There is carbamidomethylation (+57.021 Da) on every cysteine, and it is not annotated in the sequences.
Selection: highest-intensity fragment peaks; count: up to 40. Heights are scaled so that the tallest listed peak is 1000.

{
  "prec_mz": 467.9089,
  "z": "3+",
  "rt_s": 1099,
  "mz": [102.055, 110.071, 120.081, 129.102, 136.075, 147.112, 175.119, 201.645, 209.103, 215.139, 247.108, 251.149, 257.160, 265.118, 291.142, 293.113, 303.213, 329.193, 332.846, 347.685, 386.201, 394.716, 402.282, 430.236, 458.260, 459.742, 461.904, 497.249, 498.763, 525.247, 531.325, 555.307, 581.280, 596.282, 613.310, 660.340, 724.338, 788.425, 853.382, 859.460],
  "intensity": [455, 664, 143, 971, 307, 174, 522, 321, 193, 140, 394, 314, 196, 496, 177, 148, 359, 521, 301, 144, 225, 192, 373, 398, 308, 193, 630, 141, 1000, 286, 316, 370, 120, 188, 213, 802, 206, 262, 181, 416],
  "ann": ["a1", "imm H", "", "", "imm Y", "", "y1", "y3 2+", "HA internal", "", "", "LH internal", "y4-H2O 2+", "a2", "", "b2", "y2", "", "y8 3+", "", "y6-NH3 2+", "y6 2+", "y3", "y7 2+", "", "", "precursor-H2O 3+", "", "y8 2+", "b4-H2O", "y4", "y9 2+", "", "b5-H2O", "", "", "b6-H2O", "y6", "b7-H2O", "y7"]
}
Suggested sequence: EYLHAQEEVKR 99%
Modified residues: none; Monoisotopic mass: 1400.7048 Da; Bond coverage: 8 of 10; Protein's organism: Nasonia vitripennis; Precursor neutral mass: 1400.705 Da; Residues whose order the peaks leave open: E1-Y2, Q6-E7

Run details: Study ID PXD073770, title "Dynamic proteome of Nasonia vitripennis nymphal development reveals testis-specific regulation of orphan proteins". Biological source: Nasonia vitripennis. Cleavage enzyme: trypsin. Instrument: Q Exactive HF.